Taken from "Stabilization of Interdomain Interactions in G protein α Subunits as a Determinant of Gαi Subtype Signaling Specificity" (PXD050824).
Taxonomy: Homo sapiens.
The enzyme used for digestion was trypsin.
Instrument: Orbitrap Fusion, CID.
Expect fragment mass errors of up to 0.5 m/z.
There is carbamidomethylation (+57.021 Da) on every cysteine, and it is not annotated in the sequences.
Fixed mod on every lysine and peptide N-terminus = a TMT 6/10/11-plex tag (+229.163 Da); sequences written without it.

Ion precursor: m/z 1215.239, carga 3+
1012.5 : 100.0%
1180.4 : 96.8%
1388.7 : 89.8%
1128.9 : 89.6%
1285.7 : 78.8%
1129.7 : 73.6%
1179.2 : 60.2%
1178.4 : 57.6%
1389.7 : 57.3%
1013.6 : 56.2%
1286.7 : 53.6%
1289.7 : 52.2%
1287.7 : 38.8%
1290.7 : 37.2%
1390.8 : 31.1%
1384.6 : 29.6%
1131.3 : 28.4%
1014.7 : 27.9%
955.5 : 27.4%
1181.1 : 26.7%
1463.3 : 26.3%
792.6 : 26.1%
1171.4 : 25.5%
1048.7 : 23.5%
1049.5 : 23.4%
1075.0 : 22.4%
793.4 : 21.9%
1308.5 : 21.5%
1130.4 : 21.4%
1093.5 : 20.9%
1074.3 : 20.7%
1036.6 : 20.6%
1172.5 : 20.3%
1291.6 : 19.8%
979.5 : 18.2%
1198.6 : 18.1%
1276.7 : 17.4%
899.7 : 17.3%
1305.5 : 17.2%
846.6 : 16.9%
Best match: DSCQGDSGGPVVCN[Deamidated]GQLQGIVSWGYGCAQK
Estimated confidence: leaning
Next best: DSCQGDSGGPVVCNGQLQ[Deamidated]GIVSWGYGCAQK [doubtful]; DSCQGDSGGPVVCNGQ[Deamidated]LQGIVSWGYGCAQK [doubtful]
Precursor neutral mass: 3642.695 Da
Fragment assignments, assuming the first: 792.6 y5 | 955.5 y6 | 979.5 b7 | 1012.5 y7 | 1013.6 y7 M+1 | 1036.6 b8 or b18-H2O²⁺ | 1048.7 y17²⁺ | 1074.3 b19²⁺ | 1093.5 b9 | 1128.9 y18²⁺ | 1130.4 b20²⁺ | 1171.4 b21-H2O²⁺ | 1178.4 y19²⁺ | 1180.4 b21²⁺ | 1198.6 y8 | 1285.7 y9 | 1286.7 y9 M+1 | 1289.7 b11 | 1290.7 b11 M+1 | 1384.6 y10 | 1388.7 b12 | 1389.7 b12 M+1